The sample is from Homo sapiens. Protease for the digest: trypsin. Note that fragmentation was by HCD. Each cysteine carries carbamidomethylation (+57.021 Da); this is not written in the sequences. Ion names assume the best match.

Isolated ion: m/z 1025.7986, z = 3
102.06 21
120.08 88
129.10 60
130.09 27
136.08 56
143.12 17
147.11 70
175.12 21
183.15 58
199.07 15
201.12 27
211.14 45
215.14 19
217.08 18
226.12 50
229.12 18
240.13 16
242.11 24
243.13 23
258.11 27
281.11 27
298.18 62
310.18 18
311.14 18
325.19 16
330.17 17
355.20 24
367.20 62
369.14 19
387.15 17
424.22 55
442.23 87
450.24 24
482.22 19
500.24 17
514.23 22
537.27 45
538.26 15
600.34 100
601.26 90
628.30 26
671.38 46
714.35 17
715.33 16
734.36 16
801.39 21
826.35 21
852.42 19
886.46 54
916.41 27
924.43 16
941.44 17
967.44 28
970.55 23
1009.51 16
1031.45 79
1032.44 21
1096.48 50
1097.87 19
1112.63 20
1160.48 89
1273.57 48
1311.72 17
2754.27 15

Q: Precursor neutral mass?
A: Neutral mass: 3074.374 Da; formula: (m/z − 1.00728) × 3.

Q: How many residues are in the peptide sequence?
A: Residues: 29.

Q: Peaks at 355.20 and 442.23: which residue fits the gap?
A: Spacing 87.03 -> serine (S), residue mass 87.03.

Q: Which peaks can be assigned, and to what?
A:
- y1, 147.11
- y2, 310.18
- y3, 367.20
- y4, 514.23
- y5, 601.26
- y6, 714.35
- y7, 801.39
- y8, 916.41
- y9, 1031.45
- y10, 1160.48
- y11, 1273.57
- b3, 242.11
- b4, 355.20
- b5, 442.23
- y1-H2O, 129.10
- y1-NH3, 130.09
- y4-CH4SO, 450.24
- y5-CH4SO, 537.27
- y8-CH4SO, 852.42
- y9-CH4SO, 967.44
- y10-CH4SO, 1096.48
- b5-H2O, 424.22
- int. SPL, 298.18
- int. SEL, 330.17
- int. PQSSID, 628.30
- imm E, 102.06
- imm Y, 136.08

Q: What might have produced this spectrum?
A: GSPLSPQSSIDSELSTSELEDDSISM[Oxidation]GYK (almost certain)

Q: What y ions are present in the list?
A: y1, y2, y3, y4, y5, y6, y7, y8, y9, y10 and y11.

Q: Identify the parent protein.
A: SLAIN motif-containing protein 1 (SLAIN1, Q8ND83), residues 239 to 267.